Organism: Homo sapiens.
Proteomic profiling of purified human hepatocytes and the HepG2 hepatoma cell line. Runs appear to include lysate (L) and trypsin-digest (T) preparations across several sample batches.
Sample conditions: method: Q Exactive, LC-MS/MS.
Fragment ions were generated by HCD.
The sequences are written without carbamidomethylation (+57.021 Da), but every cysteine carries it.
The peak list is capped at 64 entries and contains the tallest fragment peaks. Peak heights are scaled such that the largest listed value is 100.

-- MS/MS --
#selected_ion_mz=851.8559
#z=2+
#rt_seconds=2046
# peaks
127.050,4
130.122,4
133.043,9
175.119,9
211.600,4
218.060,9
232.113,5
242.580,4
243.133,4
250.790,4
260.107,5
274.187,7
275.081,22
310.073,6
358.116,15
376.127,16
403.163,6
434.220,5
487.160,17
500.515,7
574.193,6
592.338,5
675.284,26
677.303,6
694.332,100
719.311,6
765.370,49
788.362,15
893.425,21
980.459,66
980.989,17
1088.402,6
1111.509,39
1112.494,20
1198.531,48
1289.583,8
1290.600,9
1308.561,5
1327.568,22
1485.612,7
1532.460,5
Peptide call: CGGTESMSQAPYCVR
Probability: 0.99
PTMs: only the fixed ones
Molecular formula: C67H107N21O25S3
Monoisotopic mass: 1701.6909 Da
Matched intensity: 75%
Taxon: Homo sapiens
Precursor neutral mass: 1701.697 Da
Fragment ions: y1 at 175.12, y2 at 274.19, y3 at 434.22, y5 at 694.33, y6 at 765.37, y7 at 893.43, y8 at 980.46, y9 at 1111.51, y10 at 1198.53, y11 at 1327.57, b2 at 218.06, b3 at 275.08, b4 at 376.13, y5-NH3 at 677.30, b4-H2O at 358.12, b5-H2O at 487.16, b6-H2O at 574.19, b11-H2O at 1088.40, a1 at 133.04, int(CV-CO) at 232.11, int(CV) at 260.11